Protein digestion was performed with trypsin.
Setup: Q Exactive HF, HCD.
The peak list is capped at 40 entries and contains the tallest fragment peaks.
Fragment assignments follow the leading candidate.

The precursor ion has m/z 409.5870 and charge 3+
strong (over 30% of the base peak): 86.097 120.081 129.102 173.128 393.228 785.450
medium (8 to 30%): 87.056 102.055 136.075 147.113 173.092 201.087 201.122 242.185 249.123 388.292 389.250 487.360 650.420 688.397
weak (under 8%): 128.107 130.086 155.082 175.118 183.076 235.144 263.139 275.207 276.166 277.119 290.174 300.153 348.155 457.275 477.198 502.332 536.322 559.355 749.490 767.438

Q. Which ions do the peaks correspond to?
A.
175.118 → y1 +R
276.166 → y2 +T
389.250 → y3 +L
502.332 → y4 +L
559.355 → y5 +G
688.397 → y6 +E
785.450 → y7 +P
393.228 → y7(2+)
457.275 → y8(2+) +K
201.122 → b2 +SI
767.438 → y7-H2O
173.128 → a2
242.185 → int(LK)
300.153 → int(EGL)
86.097 → immonium L/I
102.055 → immonium E

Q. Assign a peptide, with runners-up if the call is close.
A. SILKPEGLLTR, probability 0.99
Probable co-eluting peptide: FEAEVYVLKK, charge 3, m/z 409.23; its peaks: y1 147.113, y2 275.207, b2 277.119, b3 348.155, y3 388.292, b4 477.198, y4 487.360, y5 650.420, y6 749.490